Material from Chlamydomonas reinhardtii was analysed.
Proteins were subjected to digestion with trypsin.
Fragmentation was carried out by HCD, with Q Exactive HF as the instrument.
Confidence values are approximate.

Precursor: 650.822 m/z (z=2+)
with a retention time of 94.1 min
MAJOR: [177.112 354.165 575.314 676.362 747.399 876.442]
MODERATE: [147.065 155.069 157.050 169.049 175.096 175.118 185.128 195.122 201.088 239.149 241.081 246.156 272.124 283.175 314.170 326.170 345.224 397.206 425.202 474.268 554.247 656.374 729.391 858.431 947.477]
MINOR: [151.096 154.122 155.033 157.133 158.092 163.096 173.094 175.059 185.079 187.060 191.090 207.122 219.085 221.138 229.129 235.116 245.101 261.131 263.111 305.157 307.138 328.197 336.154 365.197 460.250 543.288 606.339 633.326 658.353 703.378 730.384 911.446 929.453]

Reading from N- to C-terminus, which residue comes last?
Arginine, symbol R.

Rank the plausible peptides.
(pyro)-QELAEATTEVAR [99%]

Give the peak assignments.
y7 = 747.399, b3 = 354.165, y8 = 876.442, y6 = 676.362, y5 = 575.314, int. AE = 201.088, b4 = 425.202, y9 = 947.477, y1 = 175.118, a3 = 326.170, y8-H2O = 858.431, y3 = 345.224, y2 = 246.156, y4 = 474.268, y7-H2O = 729.391, int. ELA = 314.170, int. LA = 185.128, b5 = 554.247, b2 = 241.081, int. AEA = 272.124, a4 = 397.206, int. AT = 173.094, int. LA-CO = 157.133, y1-NH3 = 158.092, y3-NH3 = 328.197, y2-NH3 = 229.129, y7-H2O^2 = 365.197, b3-H2O = 336.154, y6-H2O = 658.353

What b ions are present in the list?
b2, b3, b4 and b5.

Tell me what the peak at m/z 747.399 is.
Ion: y7. m/z: 747.399. Corresponds to the last 7 residues (ATTEVAR), charge 1+.

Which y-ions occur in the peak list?
y1, y2, y3, y4, y5, y6, y7, y8 and y9.